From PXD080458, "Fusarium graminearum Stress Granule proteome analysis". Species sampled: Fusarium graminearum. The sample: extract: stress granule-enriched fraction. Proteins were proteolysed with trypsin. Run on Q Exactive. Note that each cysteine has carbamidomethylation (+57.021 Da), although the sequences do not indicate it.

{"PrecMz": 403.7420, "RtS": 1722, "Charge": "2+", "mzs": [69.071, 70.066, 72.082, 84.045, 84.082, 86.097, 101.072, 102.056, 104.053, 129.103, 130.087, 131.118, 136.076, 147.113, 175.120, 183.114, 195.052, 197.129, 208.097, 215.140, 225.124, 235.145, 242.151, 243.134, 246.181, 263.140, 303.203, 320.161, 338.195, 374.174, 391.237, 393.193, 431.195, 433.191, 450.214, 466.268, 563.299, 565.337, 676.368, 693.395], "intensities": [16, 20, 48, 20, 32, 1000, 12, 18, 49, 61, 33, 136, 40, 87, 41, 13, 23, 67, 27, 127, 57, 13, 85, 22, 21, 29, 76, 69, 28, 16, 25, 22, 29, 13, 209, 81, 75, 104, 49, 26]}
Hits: {"LQVYGVK": "very strong"}
Mods: none; Calculated monoisotopic mass: 805.4698 Da; Share of listed intensity explained: 67%; Backbone bonds with an ion: 6 of 6; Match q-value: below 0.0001; Precursor neutral mass: 805.469 Da; Residues the ladder does not order: none
Peak labels:
86.097 → imm(L/I)
565.337 → y5
147.113 → y1
242.151 → b2
466.268 → y4
303.203 → y3
320.161 → int VYG
129.103 → y1-H2O
225.124 → b2-NH3
676.368 → y6-NH3
72.082 → imm(V)
136.076 → imm(Y)
130.087 → y1-NH3
84.082 → imm(K-NH3)
263.140 → int VY
693.395 → y6
246.181 → y2
84.045 → imm(Q-NH3)
235.145 → int VY-CO
101.072 → imm(Q)